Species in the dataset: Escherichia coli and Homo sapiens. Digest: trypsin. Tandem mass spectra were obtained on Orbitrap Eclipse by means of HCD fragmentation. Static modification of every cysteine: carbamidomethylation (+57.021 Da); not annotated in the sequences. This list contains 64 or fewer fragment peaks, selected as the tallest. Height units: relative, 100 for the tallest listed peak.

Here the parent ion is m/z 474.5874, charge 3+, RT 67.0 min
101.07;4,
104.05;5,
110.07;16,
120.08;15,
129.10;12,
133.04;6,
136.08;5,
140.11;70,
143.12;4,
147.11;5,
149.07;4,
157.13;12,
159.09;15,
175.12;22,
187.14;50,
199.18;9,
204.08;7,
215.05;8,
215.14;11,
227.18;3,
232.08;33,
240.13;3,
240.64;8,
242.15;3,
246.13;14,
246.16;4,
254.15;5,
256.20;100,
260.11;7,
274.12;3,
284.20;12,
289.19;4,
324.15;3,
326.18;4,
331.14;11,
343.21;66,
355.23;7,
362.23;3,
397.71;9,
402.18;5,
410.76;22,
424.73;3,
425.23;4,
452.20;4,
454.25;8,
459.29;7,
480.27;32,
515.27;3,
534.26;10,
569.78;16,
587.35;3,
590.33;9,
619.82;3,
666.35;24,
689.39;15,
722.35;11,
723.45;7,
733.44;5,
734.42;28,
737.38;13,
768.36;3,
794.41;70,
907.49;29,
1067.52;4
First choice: K[+56.0262]VACIGAWHPAR (90%)
Modified residues: propionylation on K1; Formula: C64H100N20O15S; Calculated monoisotopic mass: 1420.7398 Da; Mass error: +0.4 ppm; Bonds covered: 10 of 11; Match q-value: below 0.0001; Stretches of unproven order: K1-V2
Assignments:
a2+ 256.20
y7+ 794.41
y3+ 343.21
internal AC 232.08
y4+ 480.27
y8+ 907.49
y5+ 666.35
y1+ 175.12
imm(H) 110.07
y10++ 569.78
imm(W) 159.09
internal CI-CO 246.13
y6+ 737.38
b2+ 284.20
a1+ 157.13
internal VAC 331.14
y9++ 534.26
y7++ 397.71
y8++ 454.25
y4++ 240.64
internal AC-CO 204.08
b3+ 355.23
imm(C(cam)) 133.04
internal ACIG 402.18
y3-NH3+ 326.18
y9+ 1067.52
internal GAWH 452.20
y2+ 246.16
internal CI 274.12
b4+ 515.27
internal IGA 242.15
internal WH 324.15